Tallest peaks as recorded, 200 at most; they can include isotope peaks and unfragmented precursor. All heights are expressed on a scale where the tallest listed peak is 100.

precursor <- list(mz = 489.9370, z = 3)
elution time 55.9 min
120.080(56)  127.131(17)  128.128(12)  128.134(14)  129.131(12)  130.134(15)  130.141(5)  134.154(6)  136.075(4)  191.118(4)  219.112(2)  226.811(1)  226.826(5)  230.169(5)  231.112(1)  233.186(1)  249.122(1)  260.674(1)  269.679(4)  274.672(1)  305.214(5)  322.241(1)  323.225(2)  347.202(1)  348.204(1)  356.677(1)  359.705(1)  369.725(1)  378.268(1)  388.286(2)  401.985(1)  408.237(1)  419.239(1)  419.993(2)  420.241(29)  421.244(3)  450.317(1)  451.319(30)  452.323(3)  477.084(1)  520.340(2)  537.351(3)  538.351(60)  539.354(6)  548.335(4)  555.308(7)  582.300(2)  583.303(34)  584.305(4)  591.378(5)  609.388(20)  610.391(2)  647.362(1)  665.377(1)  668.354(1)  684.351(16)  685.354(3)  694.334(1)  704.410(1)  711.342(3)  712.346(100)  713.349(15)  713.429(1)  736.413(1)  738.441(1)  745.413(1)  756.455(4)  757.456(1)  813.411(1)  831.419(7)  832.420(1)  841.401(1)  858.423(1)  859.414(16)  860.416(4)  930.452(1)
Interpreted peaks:
451.319  y1
538.351  y2
269.679  y2 2+
609.388  y3
756.455  y4
420.241  b1
583.303  b2
712.346  b3
859.414  b4
930.452  b5
520.340  y2-H2O
260.674  y2-H2O 2+
591.378  y3-H2O
738.441  y4-H2O
369.725  y4-H2O 2+
694.334  b3-H2O
841.401  b4-H2O
555.308  a2
684.351  a3
831.419  a4
191.118  int(FA-CO)
219.112  int(FA)
120.080  F immonium
136.075  Y immonium
305.214  intact tag
127.131  reporter ion
128.128  reporter ion
128.134  reporter ion
129.131  reporter ion
130.134  reporter ion
130.141  reporter ion
134.154  reporter ion
421.244  b1 13C
452.323  y1 13C
539.354  y2 13C
584.305  b2 13C
610.391  y3 13C
685.354  a3 13C
713.349  b3 13C
757.456  y4 13C
832.420  a4 13C
860.416  b4 13C
Candidate: [TMTpro]-DYEFASK[TMTpro]
Probability correct: 99%
Modified residues: a TMTpro tag on the N-terminus and a TMTpro tag on K7; Elemental formula: C55[13C]14H104N10[15N]4O20; Cleavages seen: 6 of 6; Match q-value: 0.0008; Order not fixed by the main ion series: none

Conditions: The sample was digested using trypsin. Mass spectrometer: Orbitrap Fusion Lumos.